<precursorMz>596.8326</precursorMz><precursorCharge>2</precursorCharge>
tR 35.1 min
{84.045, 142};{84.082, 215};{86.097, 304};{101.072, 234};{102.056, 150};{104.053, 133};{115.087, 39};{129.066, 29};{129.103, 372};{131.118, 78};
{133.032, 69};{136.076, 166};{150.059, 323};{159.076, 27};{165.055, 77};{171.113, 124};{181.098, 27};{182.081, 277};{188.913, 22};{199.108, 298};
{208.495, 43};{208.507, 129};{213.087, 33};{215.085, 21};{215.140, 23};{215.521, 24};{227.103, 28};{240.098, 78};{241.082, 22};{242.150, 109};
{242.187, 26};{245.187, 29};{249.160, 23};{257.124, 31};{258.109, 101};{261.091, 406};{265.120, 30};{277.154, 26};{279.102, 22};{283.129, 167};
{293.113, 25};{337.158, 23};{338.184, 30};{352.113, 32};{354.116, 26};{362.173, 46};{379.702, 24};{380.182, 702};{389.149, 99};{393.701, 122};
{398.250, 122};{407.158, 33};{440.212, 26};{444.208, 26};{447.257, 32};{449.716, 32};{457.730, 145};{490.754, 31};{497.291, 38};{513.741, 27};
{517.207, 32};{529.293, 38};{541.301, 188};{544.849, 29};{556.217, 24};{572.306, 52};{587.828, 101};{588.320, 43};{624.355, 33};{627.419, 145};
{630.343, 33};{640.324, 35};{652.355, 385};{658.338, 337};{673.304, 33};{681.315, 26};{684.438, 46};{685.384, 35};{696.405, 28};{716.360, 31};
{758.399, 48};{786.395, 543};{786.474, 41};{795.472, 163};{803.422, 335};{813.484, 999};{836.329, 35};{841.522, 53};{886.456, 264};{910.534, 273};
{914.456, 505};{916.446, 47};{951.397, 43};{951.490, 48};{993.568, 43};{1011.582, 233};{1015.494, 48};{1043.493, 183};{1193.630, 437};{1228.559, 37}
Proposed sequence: KLKGTVGEPTY
Reliability: 99%
Modifications: none | Chemical formula: C54H89N13O17 | Calculated mass: 1191.6499 Da | Backbone bonds with an ion: 6 of 10 | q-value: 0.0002 | Protein: Cytoplasmic dynein 1 heavy chain 1 (DYNC1H1, Q14204) | Location: 3891-3901 | Observed mass: 1191.651 Da
Matched peaks:
mz,ion
182.081,y1 +Y
283.129,y2 +T
380.182,y3 +P
242.187,b2 +KL
627.419,b6
684.438,b7 +G
813.484,b8 +E
910.534,b9 +P
1011.582,b10 +T
265.120,y2-H2O
362.173,y3-H2O
795.472,b8-H2O
447.257,b9-NH3^2
993.568,b10-H2O
497.291,b10-H2O^2
587.828,prec-H2O^2
588.320,prec-NH3^2
84.045,immonium E-H2O
84.082,immonium K-NH3
86.097,immonium L/I
102.056,immonium E
136.076,immonium Y
Likely also present: LQRMEQQEM (2+, m/z 596.78): y1 150.059, b2 242.150, y2 279.102, b3 398.250, y3 407.158, b4 529.293, b5 658.338, b6 786.395, b7 914.456, y7 951.397, b8 1043.493

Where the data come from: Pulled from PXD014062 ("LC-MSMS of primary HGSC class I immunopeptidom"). The sample was prepared from Homo sapiens. Conditions of this sample: material: ovarian tumor tissue; clinical group: high-grade serous ovarian carcinoma; extract: MHC class I immunoprecipitated peptides (W6/32). The peptides were not produced by a protease digestion step. The instrument was Q Exactive HF.